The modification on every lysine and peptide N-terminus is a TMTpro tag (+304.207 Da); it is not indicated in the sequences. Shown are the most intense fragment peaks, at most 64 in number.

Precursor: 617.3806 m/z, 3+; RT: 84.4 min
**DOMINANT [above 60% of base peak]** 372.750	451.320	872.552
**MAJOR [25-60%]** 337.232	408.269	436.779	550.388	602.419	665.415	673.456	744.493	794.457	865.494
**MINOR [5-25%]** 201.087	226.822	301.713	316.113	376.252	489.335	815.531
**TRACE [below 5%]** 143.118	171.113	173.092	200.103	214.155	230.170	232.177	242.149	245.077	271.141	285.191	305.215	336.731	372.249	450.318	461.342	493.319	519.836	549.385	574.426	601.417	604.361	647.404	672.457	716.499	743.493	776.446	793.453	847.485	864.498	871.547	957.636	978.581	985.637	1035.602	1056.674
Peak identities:
y1	451.32
y2	550.39
y3	665.42
y4	794.46
y5	865.49
y6	978.58
y7	1035.60
b1	376.25
b2	489.34
b3	602.42
b4	673.46
b5	744.49
b6	815.53
b7	872.55
b8	985.64
b9	1056.67
y3-H2O	647.40
y4-H2O	776.45
y5-H2O	847.49
a2	461.34
a3	574.43
a5	716.50
a8	957.64
internal-GI-CO	143.12
internal-GI	171.11
internal-AE-CO	173.09
internal-AAG	200.10
internal-AE	201.09
internal-AGI	242.15
internal-ED	245.08
internal-AAAG	271.14
internal-AED	316.11
cleaved tag	305.22
Peptide call: AILAAAGIAEDVK
Match confidence: 99%
Molecular formula: C71[13C]14H146N16[15N]4O24
Theoretical neutral mass: 1849.1170 Da
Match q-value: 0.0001

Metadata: Protein digestion was performed with trypsin. The mass spectrometer was Orbitrap Fusion Lumos.